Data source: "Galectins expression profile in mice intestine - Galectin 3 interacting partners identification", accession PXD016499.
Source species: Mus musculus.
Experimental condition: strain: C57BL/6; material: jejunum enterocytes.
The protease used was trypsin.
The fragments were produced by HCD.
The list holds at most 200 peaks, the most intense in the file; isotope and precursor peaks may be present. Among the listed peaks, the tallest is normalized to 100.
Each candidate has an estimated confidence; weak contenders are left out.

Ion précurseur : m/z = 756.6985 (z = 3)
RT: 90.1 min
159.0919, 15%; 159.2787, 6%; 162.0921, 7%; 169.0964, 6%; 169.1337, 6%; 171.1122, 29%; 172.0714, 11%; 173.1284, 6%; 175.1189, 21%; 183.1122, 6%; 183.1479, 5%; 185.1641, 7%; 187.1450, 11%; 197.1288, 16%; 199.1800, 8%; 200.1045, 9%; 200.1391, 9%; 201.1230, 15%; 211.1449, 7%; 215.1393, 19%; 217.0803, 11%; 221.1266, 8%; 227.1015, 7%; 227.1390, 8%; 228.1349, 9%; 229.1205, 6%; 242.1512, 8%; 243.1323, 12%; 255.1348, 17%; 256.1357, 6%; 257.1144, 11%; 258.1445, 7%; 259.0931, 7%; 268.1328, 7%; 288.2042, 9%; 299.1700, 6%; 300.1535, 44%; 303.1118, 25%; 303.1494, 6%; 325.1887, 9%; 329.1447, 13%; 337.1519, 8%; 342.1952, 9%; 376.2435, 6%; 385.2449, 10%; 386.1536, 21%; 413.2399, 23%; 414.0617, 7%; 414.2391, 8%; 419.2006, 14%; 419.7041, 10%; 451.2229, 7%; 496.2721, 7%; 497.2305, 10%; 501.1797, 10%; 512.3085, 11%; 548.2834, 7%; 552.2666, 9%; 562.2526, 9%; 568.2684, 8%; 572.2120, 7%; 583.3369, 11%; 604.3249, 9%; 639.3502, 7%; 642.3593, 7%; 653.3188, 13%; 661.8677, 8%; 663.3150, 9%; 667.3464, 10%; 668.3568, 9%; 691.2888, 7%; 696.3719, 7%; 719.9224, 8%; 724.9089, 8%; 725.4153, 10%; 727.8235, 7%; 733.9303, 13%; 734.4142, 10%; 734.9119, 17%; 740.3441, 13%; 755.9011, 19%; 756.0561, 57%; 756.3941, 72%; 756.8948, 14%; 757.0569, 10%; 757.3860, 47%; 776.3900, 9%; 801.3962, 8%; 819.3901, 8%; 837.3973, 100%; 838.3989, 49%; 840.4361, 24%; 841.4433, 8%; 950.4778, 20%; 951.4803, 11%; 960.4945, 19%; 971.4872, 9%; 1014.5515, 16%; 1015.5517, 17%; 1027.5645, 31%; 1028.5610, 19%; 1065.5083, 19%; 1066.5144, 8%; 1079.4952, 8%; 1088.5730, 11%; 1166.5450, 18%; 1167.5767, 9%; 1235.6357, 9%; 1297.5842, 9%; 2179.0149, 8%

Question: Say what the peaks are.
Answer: 552.2666 -> y4, 653.3188 -> y5 +T, 740.3441 -> y6 +S, 837.3973 -> y7 +P, 419.2006 -> y7²⁺, 950.4778 -> y8 +L, 1065.5083 -> y9 +D, 1166.5450 -> y10 +T, 1297.5842 -> y11 +M, 171.1122 -> b2 +AV, 300.1535 -> b3 +E, 413.2399 -> b4 +I, 512.3085 -> b5 +V, 583.3369 -> b6 +A, 840.4361 -> b8 +QE, 971.4872 -> b9 +M, 258.1445 -> y2-H2O, 819.3901 -> y7-H2O, 2179.0149 -> y19-H2O, 385.2449 -> a4, 299.1700 -> int(VAQ), 329.1447 -> int(AQE), 562.2526 -> int(PSTFE), 691.2888 -> int(PSTFEE), 414.2391 -> b4 13C, 419.7041 -> y7²⁺ 13C, 838.3989 -> y7 13C, 841.4433 -> b8 13C, 951.4803 -> y8 13C, 1066.5144 -> y9 13C

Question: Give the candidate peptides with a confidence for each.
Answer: AVEIVAQEMMTDLPSTFEEK (prob. 99%)
Likely interfering peptide: NGMVEDWDSFQAILDHTYK, charge 3, m/z 757.01; its peaks: 172.0714 -> b2, 303.1118 -> b3, 548.2834 -> y4, 776.3900 -> y6, 1088.5730 -> y9, 1235.6357 -> y10